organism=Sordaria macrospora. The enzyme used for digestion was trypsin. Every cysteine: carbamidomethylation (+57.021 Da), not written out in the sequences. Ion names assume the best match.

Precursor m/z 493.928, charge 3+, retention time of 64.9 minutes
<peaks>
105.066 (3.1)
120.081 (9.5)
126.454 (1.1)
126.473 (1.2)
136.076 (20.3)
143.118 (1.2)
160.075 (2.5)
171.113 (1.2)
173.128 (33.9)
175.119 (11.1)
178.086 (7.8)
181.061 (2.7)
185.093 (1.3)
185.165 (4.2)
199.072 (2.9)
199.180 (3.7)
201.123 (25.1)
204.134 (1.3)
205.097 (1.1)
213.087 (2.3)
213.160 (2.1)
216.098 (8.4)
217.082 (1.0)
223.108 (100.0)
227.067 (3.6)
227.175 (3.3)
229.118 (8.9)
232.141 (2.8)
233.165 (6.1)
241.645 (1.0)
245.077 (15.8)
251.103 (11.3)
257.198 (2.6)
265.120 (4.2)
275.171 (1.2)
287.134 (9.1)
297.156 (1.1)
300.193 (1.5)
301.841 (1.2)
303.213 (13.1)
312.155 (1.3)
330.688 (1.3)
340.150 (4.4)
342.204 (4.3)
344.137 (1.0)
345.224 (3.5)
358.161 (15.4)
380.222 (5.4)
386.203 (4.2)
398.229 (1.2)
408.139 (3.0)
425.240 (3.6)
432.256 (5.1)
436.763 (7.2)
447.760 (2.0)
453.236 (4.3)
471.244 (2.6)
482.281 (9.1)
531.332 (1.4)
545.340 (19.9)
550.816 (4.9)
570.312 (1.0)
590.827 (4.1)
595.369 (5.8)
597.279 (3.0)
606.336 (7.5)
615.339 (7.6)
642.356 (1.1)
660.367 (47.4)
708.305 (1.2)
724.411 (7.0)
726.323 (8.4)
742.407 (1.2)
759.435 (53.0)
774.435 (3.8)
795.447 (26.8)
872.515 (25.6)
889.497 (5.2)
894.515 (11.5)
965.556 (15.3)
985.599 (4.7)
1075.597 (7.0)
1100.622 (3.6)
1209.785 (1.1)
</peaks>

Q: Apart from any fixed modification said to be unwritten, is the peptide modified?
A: No.

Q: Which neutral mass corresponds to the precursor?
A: 1478.762 Da, from (m/z − 1.00728) × 3.

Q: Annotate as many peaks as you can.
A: a2 (223.108), y6 (759.435), y5 (660.367), y7 (872.515), imm(Y) (136.076), y4 (545.340), internal ED (245.077), internal EDL (358.161), y2 (303.213), b2 (251.103), y1 (175.119), internal DL (229.118), y10(2+) (615.339), y10-18(2+) (606.336), y7(2+) (436.763), y6(2+) (380.222), y3 (432.256), y9(2+) (550.816), y8 (985.599), internal EDL-18 (340.150), internal DLL (342.204), internal LV-28 (185.165), internal LL-28 (199.180), y9 (1100.622), internal ED-18 (227.067), internal LL (227.175), internal YED (408.139), internal EDLL (471.244), internal LV (213.160), y5(2+) (330.688), y6-17 (742.407), y5-18 (642.356), internal ED-28 (217.082)

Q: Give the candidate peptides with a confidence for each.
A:
* SYEDLLVDLEKR, probability 99%
Probable co-eluting peptide: SLVSQAVAELHLGR (3+), giving b2 (201.123), y2 (232.141), b3 (300.193), y3 (345.224), y4 (482.281), y5 (595.369), y6 (724.411), y7 (795.447), y8 (894.515), y9 (965.556)